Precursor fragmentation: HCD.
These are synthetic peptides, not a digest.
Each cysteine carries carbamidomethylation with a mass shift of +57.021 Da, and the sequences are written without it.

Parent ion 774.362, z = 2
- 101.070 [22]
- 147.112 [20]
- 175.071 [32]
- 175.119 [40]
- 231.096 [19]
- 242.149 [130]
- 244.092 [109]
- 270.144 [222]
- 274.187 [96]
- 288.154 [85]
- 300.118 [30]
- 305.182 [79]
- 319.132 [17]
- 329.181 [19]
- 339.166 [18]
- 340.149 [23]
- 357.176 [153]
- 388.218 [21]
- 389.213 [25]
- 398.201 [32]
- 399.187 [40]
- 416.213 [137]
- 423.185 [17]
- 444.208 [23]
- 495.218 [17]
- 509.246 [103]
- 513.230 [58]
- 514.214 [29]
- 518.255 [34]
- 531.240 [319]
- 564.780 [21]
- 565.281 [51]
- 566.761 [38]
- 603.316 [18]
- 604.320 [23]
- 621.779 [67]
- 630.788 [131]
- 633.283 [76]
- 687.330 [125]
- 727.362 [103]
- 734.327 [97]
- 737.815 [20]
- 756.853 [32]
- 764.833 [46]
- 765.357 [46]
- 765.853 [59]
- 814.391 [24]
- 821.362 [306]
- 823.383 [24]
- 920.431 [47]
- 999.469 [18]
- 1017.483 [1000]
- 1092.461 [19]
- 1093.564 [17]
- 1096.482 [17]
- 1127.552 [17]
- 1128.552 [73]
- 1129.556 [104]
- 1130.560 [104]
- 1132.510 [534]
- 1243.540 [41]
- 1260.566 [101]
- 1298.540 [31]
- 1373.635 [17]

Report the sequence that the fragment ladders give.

Precursor (2+) at m/z 774.362: neutral mass 1546.709 Da.

y series (read from the C-terminus; start 19.018, water plus a proton):
y1 175.119: +156.101 = R
y2 274.187: +99.068 = V
y3 389.213: +115.026 = D
y4 518.255: +129.042 = E
y5 633.283: +115.028 = D
y6 734.327: +101.044 = T
y7 821.362: +87.035 = S
y8 920.431: +99.069 = V
y9 1017.483: +97.052 = P
y10 1132.510: +115.027 = D
y11 1260.566: +128.056 = Q
Whole peptide (MH+) minus the last y ion: 287.15 = a gap (could be M + R, in either order)

Start at 1.007 (a proton) and follow the b series from the N-terminus:
b2 175.071: +174.064 = perhaps S + S
b3 288.154: +113.083 = L/I
b4 416.213: +128.059 = Q
b5 531.240: +115.027 = D
b7 727.362: +196.122 = a gap (could be P + V, in either order)
b8 814.391: +87.029 = S

What the steps support is [gap 174.064]LQDPVSTDEDVR; they leave the rest open. Leu and Ile weigh the same, so both are written L.

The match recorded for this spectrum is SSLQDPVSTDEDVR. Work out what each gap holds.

The gap of 174.064 is SS, calculated 174.064.
Whole peptide: calculated 1546.711 Da, measured 1546.709.

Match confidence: high, 99%
Identified fragments:
Imm-Q: 101.070
b2: 175.071
y1: 175.119
LQ internal: 242.149
QD internal: 244.092
b3-H2O: 270.144
y2: 274.187
b3: 288.154
SLQ internal: 329.181
LQD internal: 357.176
a4: 388.218
y3: 389.213
b4-H2O: 398.201
b4-NH3: 399.187
b4: 416.213
SLQD internal: 444.208
y9²⁺: 509.246
b5-H2O: 513.230
b5-NH3: 514.214
y4: 518.255
b5: 531.240
y10²⁺: 566.761
y11-H2O²⁺: 621.779
y11²⁺: 630.788
y5: 633.283
y12²⁺: 687.330
b7: 727.362
y6: 734.327
precursor-H2O²⁺: 765.357
precursor-NH3²⁺: 765.853
b8: 814.391
y7: 821.362
y8: 920.431
y9-H2O: 999.469
y9: 1017.483
y10: 1132.510
y11-NH3: 1243.540
y11: 1260.566